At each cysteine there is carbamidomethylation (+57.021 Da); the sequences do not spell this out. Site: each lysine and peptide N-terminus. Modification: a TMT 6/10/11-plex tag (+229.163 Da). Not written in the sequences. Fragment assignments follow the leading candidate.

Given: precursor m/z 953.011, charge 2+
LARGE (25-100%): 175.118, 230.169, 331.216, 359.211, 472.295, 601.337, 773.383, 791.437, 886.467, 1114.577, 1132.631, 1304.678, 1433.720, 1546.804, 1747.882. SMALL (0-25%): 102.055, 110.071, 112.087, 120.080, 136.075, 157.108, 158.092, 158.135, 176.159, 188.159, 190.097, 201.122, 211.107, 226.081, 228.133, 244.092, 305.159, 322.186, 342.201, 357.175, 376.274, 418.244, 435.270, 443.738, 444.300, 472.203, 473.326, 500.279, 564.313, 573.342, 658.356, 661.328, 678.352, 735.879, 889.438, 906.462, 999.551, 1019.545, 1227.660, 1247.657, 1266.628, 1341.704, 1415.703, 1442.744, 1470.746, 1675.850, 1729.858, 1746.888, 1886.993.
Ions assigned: 791.437 y6, 359.211 b1, 773.383 b5, 1114.577 b8, 230.169 intact tag, 175.118 y1, 1132.631 y9, 1546.804 y13, 1304.678 y11, 331.216 a1, 886.467 b6, 1433.720 y12, 472.295 b2, 601.337 b3, 435.270 y3, 999.551 b7, 1470.746 b11, 444.300 a2, 1019.545 y8, 305.159 y2-NH3, 244.092 int. NE, 906.462 y7, 322.186 y2, 120.080 immonium F, 158.092 y1-NH3, 357.175 int. INE, 1227.660 b9, 573.342 a3, 1247.657 y10, 658.356 b4, 1341.704 b10, 678.352 y5, 661.328 y5-NH3, 228.133 int. IN, 112.087 immonium R-NH3, 1415.703 y12-H2O, 418.244 y3-NH3, 564.313 y4, 226.081 int. NE-H2O, 889.438 y7-NH3, 342.201 int. DIL, 157.108 y1-H2O, 472.203 int. DINE, 1442.744 a11, 102.055 immonium E
Leading candidate: EIEGDILDINEIFR (99%)
Molecular formula: C82[13C]4H138N19[15N]O28
Share of listed intensity explained: 82%
Cleavages seen: 13 of 13
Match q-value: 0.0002
From protein: t-SNARE coiled-coil homology domain-containing protein (NEMVEDRAFT_v1g213241, A7SJJ8)
Location: 74-87
Organism: Nematostella vectensis
Order taken from the database: none

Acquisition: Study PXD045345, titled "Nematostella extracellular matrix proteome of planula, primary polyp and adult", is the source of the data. The material is from Nematostella vectensis. Sample details: material: decellularized mesoglea (extracellular matrix). enzyme=trypsin. Instrument for these spectra: Q Exactive.